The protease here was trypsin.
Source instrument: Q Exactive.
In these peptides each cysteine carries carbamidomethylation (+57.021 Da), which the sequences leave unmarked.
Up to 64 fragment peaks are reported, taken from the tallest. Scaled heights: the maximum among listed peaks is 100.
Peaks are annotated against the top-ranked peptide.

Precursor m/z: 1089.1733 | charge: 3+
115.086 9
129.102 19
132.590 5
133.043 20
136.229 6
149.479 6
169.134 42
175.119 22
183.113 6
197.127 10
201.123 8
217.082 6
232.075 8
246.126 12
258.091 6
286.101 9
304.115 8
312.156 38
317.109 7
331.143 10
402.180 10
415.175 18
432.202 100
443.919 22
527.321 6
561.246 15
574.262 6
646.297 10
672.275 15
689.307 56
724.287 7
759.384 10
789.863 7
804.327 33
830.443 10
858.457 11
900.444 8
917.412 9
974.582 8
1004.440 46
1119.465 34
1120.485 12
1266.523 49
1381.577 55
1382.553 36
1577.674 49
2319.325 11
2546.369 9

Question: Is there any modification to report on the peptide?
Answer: Nope.

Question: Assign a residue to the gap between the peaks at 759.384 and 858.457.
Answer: Observed difference: 99.073. Matching residue: valine (V). Residue mass: 99.068.

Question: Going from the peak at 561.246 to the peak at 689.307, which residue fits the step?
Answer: The gap comes to 128.061. The residue that fits is glutamine (Q), residue mass 128.059.

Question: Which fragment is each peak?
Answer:
- 175.12: y1 +R
- 432.20: y3 +PC
- 561.25: y4 +E
- 689.31: y5 +Q
- 804.33: y6 +D
- 917.41: y7 +L
- 1004.44: y8 +S
- 1119.47: y9 +D
- 1266.52: y10 +F
- 1381.58: y11 +D
- 1577.67: y13 +PV
- 217.08: b2 +TD
- 304.12: b3 +S
- 646.30: b6 +VKD
- 759.38: b7 +L
- 858.46: b8 +V
- 415.18: y3-NH3
- 672.28: y5-NH3
- 286.10: b3-H2O
- 169.13: int PV-CO
- 183.11: int IS-H2O
- 197.13: int PV
- 201.12: int IS
- 232.08: int AC
- 258.09: int PC
- 312.16: int PVD
- 317.11: int SDN
- 331.14: int VAC
- 402.18: int ACIG
- 133.04: C(cam) immonium

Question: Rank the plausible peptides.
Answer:
  TDSVKDLVACIGISDNPVDFDSLDQEPCR (confidence 0.99)

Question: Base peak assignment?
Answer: The peak at m/z 432.202 belongs to y3, i.e. the last 3 residues (PCR), charge 1+.

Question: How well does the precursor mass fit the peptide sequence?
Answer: The theoretical m/z is 1089.1711, which gives an error of +2.0 ppm.

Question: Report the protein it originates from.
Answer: PTS sugar transporter subunit IIA (FUT82_06375, A0A0B7GQQ6, Treponema phagedenis), residues 70 to 98.